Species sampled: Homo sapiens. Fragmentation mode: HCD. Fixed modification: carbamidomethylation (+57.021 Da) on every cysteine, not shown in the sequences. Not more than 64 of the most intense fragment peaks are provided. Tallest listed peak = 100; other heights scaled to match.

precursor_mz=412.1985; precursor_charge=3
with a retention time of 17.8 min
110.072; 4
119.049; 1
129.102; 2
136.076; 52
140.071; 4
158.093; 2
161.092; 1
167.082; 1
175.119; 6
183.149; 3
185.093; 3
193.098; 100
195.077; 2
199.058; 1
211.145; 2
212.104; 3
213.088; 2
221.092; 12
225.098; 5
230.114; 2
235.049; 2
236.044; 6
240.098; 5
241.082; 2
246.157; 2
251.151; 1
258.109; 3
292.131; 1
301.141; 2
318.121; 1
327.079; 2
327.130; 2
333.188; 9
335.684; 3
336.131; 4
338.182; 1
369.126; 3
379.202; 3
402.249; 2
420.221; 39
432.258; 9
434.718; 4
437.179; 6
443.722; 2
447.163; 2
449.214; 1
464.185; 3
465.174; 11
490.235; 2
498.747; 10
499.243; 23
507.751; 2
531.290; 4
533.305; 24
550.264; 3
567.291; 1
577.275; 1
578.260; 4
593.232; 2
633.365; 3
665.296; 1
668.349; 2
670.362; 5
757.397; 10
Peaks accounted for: 193.098 is a2, 136.076 is Y immonium, 420.221 is y4, 533.305 is y5, 499.243 is y9-17^2, 221.092 is b2, 498.747 is y9-18^2, 757.397 is y7, 333.188 is y3, 175.119 is y1, 240.098 is internal QE-18, 670.362 is y6, 225.098 is internal SH, 110.072 is H immonium, 434.718 is y8-18^2, 379.202 is y7^2, 335.684 is y6^2, 258.109 is internal QE, 507.751 is y9^2, 246.157 is y2, 158.093 is y1-17, 443.722 is y8^2, 230.114 is internal QE-28, 251.151 is internal HL, 292.131 is internal YQ, 338.182 is internal SHL
Rank 1: GYQESHLSSAR (0.99)
Mods: none | Chemical formula: C51H79N17O19 | Calculated monoisotopic mass: 1233.5738 Da | Precursor error: -0.1 ppm | Matched intensity: 76% | Protein match: Nuclear pore membrane glycoprotein 210 (NUP210, Q8TEM1) | Location: 862-872 | Neutral mass: 1233.574 Da | Order taken from the database: G1-Y2